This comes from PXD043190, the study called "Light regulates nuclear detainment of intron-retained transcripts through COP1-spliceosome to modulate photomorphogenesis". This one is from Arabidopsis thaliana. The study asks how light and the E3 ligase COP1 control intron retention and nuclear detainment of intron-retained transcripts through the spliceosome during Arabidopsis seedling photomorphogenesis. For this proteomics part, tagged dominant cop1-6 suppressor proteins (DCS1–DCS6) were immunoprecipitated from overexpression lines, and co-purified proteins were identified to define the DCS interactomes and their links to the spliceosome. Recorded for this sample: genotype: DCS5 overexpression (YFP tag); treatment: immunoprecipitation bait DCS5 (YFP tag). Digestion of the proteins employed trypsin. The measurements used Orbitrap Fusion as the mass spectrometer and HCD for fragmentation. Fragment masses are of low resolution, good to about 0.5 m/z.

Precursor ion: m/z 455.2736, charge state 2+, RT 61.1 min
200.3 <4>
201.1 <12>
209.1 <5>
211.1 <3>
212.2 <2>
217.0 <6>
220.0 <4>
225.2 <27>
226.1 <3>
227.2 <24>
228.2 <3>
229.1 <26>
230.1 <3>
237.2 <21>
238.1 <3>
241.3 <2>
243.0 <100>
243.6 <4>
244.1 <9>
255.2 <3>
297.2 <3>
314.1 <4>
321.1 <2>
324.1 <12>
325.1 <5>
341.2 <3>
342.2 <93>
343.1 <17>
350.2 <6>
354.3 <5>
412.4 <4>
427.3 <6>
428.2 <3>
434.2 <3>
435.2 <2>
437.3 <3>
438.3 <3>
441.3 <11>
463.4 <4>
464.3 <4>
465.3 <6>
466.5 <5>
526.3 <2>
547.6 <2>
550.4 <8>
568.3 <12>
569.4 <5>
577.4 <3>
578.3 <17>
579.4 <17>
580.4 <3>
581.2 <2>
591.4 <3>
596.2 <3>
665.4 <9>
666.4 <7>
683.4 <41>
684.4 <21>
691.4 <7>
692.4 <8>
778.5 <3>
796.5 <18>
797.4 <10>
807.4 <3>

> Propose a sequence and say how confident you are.
1. LLDLIVHS, 99%

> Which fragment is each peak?
b2-H2O: 209.1
y2-H2O: 225.2
b2: 227.2
y2: 243.0
a3: 314.1
b3-H2O or y3-H2O: 324.1
y3 or b3: 342.2
b5-H2O or y5-H2O: 550.4
y5 or b5: 568.3
y6-H2O: 665.4
y6: 683.4
y6 isotope: 684.4
y7-H2O: 778.5
y7: 796.5
y7 isotope: 797.4

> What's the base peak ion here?
The ion observed at m/z 243.0 is y2. It represents the last 2 residues (HS), charge 1+.

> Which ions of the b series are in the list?
b2.

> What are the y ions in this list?
y2, y6 and y7.

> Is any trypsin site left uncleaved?
No missed cleavages.